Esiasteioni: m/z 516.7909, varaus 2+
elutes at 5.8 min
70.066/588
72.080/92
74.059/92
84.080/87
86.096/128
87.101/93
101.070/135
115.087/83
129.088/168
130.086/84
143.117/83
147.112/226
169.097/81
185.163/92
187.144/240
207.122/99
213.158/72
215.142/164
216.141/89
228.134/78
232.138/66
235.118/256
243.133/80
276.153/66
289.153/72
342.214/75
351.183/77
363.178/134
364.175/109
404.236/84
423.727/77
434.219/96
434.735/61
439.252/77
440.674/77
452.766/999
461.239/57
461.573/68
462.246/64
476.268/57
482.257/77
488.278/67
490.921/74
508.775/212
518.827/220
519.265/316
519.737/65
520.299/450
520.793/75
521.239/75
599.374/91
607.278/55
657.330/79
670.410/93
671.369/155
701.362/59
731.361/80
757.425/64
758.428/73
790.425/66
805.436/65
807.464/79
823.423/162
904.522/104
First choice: GAPHAPLIEK
Conf.: 65%
Also possible: GAPHAPLLEK - 30%
These differ only by I and L, which have the same mass.
Measured neutral mass: 1031.567 Da
Peak annotations, assuming the first: 70.07 imm(P) | 84.08 imm(K-NH3) | 86.10 imm(L/I) | 101.07 a2 | 130.09 y1-NH3 | 147.11 y1 | 276.15 y2 | 363.18 b4 | 404.24 y7²⁺ | 434.22 b5 | 434.74 b9-H2O²⁺ | 452.77 y8²⁺ | 488.28 y9²⁺ | 599.37 y5 | 670.41 y6 | 757.43 b8 | 807.46 y7 | 904.52 y8

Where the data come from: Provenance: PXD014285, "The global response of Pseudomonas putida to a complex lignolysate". Biological source: Pseudomonas putida KT2440. Recorded for this sample: strain: KT2440; material: cell pellet; time: 10 hours. Protease: trypsin. Instrument | 6550 iFunnel Q-TOF LC/MS.